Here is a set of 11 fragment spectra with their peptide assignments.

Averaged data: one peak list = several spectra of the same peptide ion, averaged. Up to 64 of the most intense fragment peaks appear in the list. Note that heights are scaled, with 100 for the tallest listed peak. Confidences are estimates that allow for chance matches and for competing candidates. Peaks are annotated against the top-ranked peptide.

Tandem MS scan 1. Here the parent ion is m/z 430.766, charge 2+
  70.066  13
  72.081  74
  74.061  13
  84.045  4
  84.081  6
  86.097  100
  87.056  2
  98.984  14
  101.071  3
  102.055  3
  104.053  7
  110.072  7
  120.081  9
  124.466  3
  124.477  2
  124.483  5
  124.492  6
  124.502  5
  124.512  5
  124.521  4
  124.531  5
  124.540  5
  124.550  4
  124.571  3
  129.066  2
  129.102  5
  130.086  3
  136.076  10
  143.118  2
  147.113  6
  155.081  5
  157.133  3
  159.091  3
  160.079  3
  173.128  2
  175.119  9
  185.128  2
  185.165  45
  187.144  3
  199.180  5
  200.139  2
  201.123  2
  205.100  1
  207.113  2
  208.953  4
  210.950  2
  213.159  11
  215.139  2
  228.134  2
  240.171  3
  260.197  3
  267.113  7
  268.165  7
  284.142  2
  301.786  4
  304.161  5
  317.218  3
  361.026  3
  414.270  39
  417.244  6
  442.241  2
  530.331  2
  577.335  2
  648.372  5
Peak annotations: 147.11: y1 +K, 260.20: y2 +I, 317.22: y3 +G, 414.27: y4 +P, 577.34: y5 +Y, 648.37: y6 +A, 213.16: b2 +VL, 129.10: y1-H2O, 130.09: y1-NH3, 185.17: a2, 155.08: internal PG, 157.13: internal LA-CO, 185.13: internal LA, 268.17: internal PGI, 70.07: imm(P), 72.08: imm(V), 84.08: imm(K-NH3), 86.10: imm(L/I), 136.08: imm(Y)
Top candidate: VLAYPGIK 99%
Modified residues: none
Elemental formula: C42H69N9O10
Backbone bonds with an ion: 6 of 7
Protein: Homoserine kinase (thrB, P00547)
Species: Escherichia coli

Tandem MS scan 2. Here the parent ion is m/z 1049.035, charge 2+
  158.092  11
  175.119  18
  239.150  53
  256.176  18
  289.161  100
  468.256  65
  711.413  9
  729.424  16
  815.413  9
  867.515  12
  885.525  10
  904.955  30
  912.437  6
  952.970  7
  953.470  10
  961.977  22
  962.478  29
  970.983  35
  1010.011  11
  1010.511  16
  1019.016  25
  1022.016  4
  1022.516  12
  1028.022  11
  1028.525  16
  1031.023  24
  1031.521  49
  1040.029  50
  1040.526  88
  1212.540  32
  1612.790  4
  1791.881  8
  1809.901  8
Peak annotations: 175.12: y1 +R, 289.16: y3 +GG, 729.42: y7, 885.53: y8 +R, 815.41: y15²⁺, 256.18: b2 +VR, 468.26: b4 +PD, 912.44: b8, 1212.54: b11 +NAD, 904.96: b16²⁺, 961.98: b18²⁺ +GG, 158.09: y1-NH3, 711.41: y7-H2O, 867.52: y8-H2O, 1612.79: y15-NH3, 239.15: b2-NH3, 1791.88: b16-NH3, 952.97: b18-H2O²⁺, 953.47: b18-NH3²⁺, 1040.03: precursor-H2O²⁺, 1040.53: precursor-NH3²⁺, 962.48: b18²⁺ 13C
Top candidate: VRPDMAQNNADRLVIDGGR 90%
Modified residues: none
Elemental formula: C85H145N31O29S
Backbone bonds with an ion: 7 of 18
Protein: Antigen 43 (flu, P39180)
Species: Escherichia coli

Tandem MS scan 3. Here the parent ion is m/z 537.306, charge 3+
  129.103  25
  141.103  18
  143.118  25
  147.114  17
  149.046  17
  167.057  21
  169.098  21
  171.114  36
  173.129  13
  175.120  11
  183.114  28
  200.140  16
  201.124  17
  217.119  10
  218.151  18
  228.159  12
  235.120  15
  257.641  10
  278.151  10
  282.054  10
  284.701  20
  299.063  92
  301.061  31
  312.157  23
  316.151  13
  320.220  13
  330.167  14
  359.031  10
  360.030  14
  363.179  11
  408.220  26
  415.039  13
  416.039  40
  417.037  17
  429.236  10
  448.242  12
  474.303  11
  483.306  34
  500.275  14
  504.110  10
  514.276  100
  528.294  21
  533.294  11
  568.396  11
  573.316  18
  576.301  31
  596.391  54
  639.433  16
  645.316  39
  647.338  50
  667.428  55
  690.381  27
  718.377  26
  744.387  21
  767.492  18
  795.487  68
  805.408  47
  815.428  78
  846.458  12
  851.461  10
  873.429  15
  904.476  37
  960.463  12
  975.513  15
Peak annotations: 147.11: y1 +K, 218.15: y2 +A, 448.24: y4 +TE, 576.30: y6 +GA, 647.34: y7 +A, 718.38: y8 +A, 815.43: y9 +P, 408.22: y9²⁺, 483.31: b4, 596.39: b5 +L, 667.43: b6 +A, 795.49: b7 +Q, 129.10: y1-H2O, 200.14: y2-H2O, 201.12: y2-NH3, 330.17: y3-NH3, 568.40: a5, 639.43: a6, 767.49: a7
Top candidate: VRNLLAQPAAGATEAK 99%
Modified residues: none
Elemental formula: C69H120N22O22
Backbone bonds with an ion: 10 of 15

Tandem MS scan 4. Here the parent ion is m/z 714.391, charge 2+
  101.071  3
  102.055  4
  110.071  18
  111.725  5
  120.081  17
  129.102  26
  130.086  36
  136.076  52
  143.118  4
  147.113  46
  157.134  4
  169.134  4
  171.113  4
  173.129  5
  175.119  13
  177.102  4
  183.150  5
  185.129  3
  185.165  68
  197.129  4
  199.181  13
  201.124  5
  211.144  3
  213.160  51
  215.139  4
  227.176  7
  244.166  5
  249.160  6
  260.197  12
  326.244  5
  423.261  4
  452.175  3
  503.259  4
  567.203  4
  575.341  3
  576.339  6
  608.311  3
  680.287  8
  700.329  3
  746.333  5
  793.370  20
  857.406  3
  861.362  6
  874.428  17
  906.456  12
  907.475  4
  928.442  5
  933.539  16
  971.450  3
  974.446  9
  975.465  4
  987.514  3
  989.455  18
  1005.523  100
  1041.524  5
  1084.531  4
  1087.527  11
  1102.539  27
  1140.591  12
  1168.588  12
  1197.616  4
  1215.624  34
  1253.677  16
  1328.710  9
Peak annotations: 147.11: y1 +K, 260.20: y2 +I, 423.26: y3 +Y, 874.43: y7, 989.46: y8 +D, 1102.54: y9 +L, 1215.62: y10 +L, 608.31: y10²⁺, 1328.71: y11 +L, 213.16: b2 +VL, 326.24: b3 +L, 1005.52: b9, 1168.59: b10 +Y, 129.10: y1-H2O, 130.09: y1-NH3, 857.41: y7-NH3, 971.45: y8-H2O, 1084.53: y9-H2O, 1197.62: y10-H2O, 987.51: b9-H2O, 185.17: a2, 1140.59: a10, 173.13: internal LS-CO, 199.18: internal LL-CO, 201.12: internal LS, 227.18: internal LL, 452.18: internal NLSD(+21.98), 136.08: imm(Y)
Top candidate: VLLLDNLSDYIK, carrying a sodium ion in place of a proton (+21.982 Da) at an undetermined site 99%
Protein: Pole-localizer protein TmaR (tmaR, P0A8M6)
Species: Escherichia coli

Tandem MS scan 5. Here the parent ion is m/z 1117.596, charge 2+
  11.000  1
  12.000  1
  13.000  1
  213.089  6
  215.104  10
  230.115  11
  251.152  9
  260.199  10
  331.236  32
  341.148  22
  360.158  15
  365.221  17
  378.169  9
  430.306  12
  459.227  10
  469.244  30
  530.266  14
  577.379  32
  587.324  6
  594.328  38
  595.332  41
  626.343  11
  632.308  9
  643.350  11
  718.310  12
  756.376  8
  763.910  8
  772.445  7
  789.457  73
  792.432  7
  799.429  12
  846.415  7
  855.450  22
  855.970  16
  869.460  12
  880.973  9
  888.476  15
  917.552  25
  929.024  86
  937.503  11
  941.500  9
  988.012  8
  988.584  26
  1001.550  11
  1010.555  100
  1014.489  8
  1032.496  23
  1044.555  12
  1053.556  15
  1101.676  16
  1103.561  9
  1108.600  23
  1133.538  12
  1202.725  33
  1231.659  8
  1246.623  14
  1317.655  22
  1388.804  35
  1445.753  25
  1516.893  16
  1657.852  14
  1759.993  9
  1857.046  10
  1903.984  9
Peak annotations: 260.20: y2 +LK, 331.24: y3 +A, 430.31: y4 +V, 577.38: y5 +F, 789.46: y7 +PD, 917.55: y8 +K, 988.58: y9 +A, 1101.68: y10 +L, 1202.73: y11 +T, 1388.80: y12 +W, 1516.89: y13 +K, 1759.99: y16 +GGE, 1857.05: y17 +P, 929.02: y17²⁺, 1010.56: y18²⁺ +Y, 215.10: b2 +VD, 378.17: b3 +Y, 718.31: b7, 846.42: b8 +K, 1032.50: b9 +W, 1133.54: b10 +T, 1246.62: b11 +L, 1317.66: b12 +A, 1445.75: b13 +K, 1657.85: b15 +PD, 1903.98: b17 +FV, 988.01: b18²⁺ +A, 1044.56: b19²⁺ +L, 1001.55: y18-H2O²⁺, 360.16: b3-H2O, 1108.60: precursor-H2O²⁺, 213.09: internal PD, 341.15: internal PGGE, 459.23: internal PDFV, 469.24: internal PGGEK, 530.27: internal PDFVA, 643.35: internal PDFVAL
Top candidate: VDYPGGEKWTLAKPDFVALK 99%
Modified residues: none
Elemental formula: C106H160N24O29
Backbone bonds with an ion: 15 of 19
Protein: Trehalose-6-phosphate hydrolase (treC, P28904)
Species: Escherichia coli

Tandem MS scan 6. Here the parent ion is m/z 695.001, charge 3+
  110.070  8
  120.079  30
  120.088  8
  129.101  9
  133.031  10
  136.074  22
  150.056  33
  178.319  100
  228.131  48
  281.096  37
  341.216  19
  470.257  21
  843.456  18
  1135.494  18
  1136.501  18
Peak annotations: 150.06: y1 +M, 281.10: y2 +M, 228.13: b2 +VQ, 341.22: b3 +I, 470.26: b4 +E, 843.46: b7 +PLY, 120.08: imm(F), 136.07: imm(Y)
Top candidate: VQIEPLYNQEQFDVVMM 90%
Modified residues: none
Elemental formula: C93H143N21O29S2
Backbone bonds with an ion: 6 of 16
Protein: Ribonuclease G (rng, P0A9J0)
Species: Escherichia coli

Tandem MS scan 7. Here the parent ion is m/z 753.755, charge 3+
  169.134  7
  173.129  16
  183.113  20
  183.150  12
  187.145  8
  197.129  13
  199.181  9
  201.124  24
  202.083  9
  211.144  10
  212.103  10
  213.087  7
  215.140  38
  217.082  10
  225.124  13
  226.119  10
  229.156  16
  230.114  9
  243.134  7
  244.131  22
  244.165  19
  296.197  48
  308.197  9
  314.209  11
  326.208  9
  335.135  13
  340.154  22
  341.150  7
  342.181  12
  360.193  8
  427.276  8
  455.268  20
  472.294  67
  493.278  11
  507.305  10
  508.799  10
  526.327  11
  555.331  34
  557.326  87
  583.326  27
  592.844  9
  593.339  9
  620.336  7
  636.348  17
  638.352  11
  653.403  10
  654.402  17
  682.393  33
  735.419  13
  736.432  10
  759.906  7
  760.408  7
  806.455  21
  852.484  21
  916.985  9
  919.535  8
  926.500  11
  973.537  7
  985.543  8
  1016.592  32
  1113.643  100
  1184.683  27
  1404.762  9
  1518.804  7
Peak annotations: 507.31: y4, 636.35: y5 +E, 735.42: y6 +V, 806.46: y7 +A, 919.54: y8 +I, 1016.59: y9 +P, 508.80: y9²⁺, 1113.64: y10 +P, 557.33: y10²⁺, 1184.68: y11 +A, 592.84: y11²⁺, 1404.76: y13 +GY, 1518.80: y14 +N, 759.91: y14²⁺, 916.99: y17²⁺ +SNL, 973.54: y18²⁺ +L, 201.12: b2 +VT, 314.21: b3 +L, 183.11: b2-H2O, 296.20: b3-H2O, 173.13: a2, 183.15: internal PI-CO, 187.15: internal TL-CO, 197.13: internal TL-H2O, 202.08: internal SN, 211.14: internal PI, 215.14: internal TL, 308.20: internal PPI, 335.14: internal NGY, 342.18: internal NLN, 593.34: y11²⁺ 13C, 736.43: y6 13C, 760.41: y14²⁺ 13C
Top candidate: VTLLSNLNGYAPPIAVEFGRK 99%
Modified residues: none
Elemental formula: C104H167N27O29
Backbone bonds with an ion: 13 of 20
Protein: Motility protein A (motA, P09348)
Species: Escherichia coli

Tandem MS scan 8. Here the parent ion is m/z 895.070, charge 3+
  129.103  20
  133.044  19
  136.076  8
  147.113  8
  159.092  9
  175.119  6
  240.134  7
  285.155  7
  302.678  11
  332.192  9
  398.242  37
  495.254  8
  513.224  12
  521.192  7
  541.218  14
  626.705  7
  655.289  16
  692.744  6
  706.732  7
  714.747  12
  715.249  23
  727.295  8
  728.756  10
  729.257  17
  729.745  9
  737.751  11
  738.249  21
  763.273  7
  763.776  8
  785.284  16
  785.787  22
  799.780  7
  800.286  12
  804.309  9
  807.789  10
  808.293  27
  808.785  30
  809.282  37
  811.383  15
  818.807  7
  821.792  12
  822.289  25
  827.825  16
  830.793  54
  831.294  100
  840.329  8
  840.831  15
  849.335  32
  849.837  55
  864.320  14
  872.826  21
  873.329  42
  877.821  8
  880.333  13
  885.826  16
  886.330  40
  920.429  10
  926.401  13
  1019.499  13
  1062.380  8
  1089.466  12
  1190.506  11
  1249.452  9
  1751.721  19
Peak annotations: 147.11: y1 +K, 332.19: y3 +NA, 495.25: y4 +Y, 655.29: y5 +C(+57.02), 811.38: y7 +GV, 926.40: y8 +D, 1089.47: y9 +Y, 1190.51: y10 +T, 285.16: b3 +VGQ, 920.43: b8, 1019.50: b9 +V, 129.10: a2, 133.04: imm(C(cam)), 136.08: imm(Y)
Top candidate: VGQKPSYC(+57.02)VVTNC(+57.02)TYDGVC(+57.02)YNAK 90%
Modified residues: carbamidomethylation on C8, carbamidomethylation on C13 and carbamidomethylation on C19
Elemental formula: C114H175N31O38S3
Backbone bonds with an ion: 11 of 22

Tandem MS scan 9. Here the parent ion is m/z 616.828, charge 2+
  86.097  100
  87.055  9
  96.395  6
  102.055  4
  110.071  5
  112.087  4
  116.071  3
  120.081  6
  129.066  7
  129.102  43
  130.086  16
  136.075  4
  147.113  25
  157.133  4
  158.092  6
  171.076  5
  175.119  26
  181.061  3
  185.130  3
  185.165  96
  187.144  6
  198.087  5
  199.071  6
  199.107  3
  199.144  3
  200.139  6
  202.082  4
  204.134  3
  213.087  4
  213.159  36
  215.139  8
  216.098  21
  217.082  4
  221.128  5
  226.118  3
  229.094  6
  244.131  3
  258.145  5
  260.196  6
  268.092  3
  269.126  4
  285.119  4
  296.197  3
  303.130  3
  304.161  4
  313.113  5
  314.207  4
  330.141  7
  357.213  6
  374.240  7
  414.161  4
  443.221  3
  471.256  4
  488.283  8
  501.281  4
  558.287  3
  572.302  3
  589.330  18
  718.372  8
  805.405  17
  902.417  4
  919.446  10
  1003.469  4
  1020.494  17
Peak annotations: 147.11: y1 +K, 260.20: y2 +I, 374.24: y3 +N, 488.28: y4 +N, 589.33: y5 +T, 718.37: y6 +E, 805.41: y7 +S, 919.45: y8 +N, 1020.49: y9 +T, 213.16: b2 +VL, 314.21: b3 +T, 129.10: y1-H2O, 130.09: y1-NH3, 357.21: y3-NH3, 471.26: y4-NH3, 572.30: y5-NH3, 902.42: y8-NH3, 1003.47: y9-NH3, 558.29: y10-H2O²⁺, 296.20: b3-H2O, 185.17: a2, 187.14: internal LT-CO, 198.09: internal TN-H2O, 199.07: internal SE-H2O, 202.08: internal NS, 215.14: internal LT, 216.10: internal TN, 217.08: internal SE, 229.09: internal NN, 285.12: internal TNS-H2O, 303.13: internal TNS, 330.14: internal TNN, 443.22: internal TNNI, 86.10: imm(L/I), 87.06: imm(N), 102.06: imm(E)
Top candidate: VLTNSETNNIK 99%
Modified residues: none
Elemental formula: C51H89N15O20
Backbone bonds with an ion: 9 of 10

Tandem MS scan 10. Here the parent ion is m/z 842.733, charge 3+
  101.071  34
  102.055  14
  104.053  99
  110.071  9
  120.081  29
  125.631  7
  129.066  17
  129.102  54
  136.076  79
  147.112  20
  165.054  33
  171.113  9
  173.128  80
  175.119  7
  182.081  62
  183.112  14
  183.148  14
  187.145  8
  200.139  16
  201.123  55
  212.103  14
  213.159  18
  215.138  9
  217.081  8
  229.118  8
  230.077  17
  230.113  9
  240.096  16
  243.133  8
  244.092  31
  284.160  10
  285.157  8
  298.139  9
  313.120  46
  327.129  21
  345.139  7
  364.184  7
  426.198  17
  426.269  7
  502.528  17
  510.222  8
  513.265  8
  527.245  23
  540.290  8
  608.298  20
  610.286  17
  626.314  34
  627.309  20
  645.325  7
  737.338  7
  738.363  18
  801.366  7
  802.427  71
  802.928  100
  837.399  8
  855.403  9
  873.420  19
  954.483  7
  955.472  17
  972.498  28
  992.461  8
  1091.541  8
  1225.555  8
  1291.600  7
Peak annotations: 182.08: y1 +Y, 313.12: y2 +M, 426.20: y3 +L, 201.12: b2 +TV, 873.42: b8, 972.50: b9 +V, 183.11: b2-H2O, 527.25: b5-H2O, 626.31: b6-H2O, 954.48: b9-H2O, 955.47: b9-NH3, 173.13: a2, 171.11: internal GI, 212.10: internal TQ-H2O, 213.16: internal VI, 215.14: internal IE-CO, 217.08: internal DT, 229.12: internal ID, 230.08: internal DN, 230.11: internal TQ, 243.13: internal IE, 244.09: internal QD, 285.16: internal NGI, 327.13: internal QDT-H2O, 345.14: internal QDT, 101.07: imm(Q), 102.06: imm(E), 104.05: imm(M), 136.08: imm(Y), 627.31: b6-H2O 13C
Top candidate: TVQDTVTQVIEQNMNGIDNLMY 90%
Modified residues: none
Elemental formula: C106H172N28O39S2
Backbone bonds with an ion: 6 of 21

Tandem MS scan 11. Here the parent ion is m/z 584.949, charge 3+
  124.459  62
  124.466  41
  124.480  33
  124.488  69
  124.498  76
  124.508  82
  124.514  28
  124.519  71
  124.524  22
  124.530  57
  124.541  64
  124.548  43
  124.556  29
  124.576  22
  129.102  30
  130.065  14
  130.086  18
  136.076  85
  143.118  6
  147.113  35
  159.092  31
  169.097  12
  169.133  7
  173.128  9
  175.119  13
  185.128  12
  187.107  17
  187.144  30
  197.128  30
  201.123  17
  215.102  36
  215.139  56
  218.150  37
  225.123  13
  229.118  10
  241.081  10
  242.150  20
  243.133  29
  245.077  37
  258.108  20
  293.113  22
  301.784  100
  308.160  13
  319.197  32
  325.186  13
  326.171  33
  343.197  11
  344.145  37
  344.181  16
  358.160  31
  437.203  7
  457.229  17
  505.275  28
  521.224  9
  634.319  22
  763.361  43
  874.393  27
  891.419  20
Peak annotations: 147.11: y1 +K, 218.15: y2 +A, 319.20: y3 +T, 505.28: y4 +W, 634.32: y5 +E, 763.36: y6 +E, 891.42: y7 +Q, 215.10: b2 +VD, 344.15: b3 +E, 457.23: b4 +L, 129.10: y1-H2O, 130.09: y1-NH3, 201.12: y2-NH3, 874.39: y7-NH3, 187.11: a2, 358.16: internal DEL, 521.22: internal DELY, 136.08: imm(Y), 159.09: imm(W)
Top candidate: VDELYELQEEWTAK 99%
Modified residues: none
Elemental formula: C79H117N17O28
Backbone bonds with an ion: 10 of 13
Protein: Glycogen phosphorylase (glgP, P0AC86)
Species: Escherichia coli

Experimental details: The sample was obtained from Escherichia coli. Fragmentation | HCD.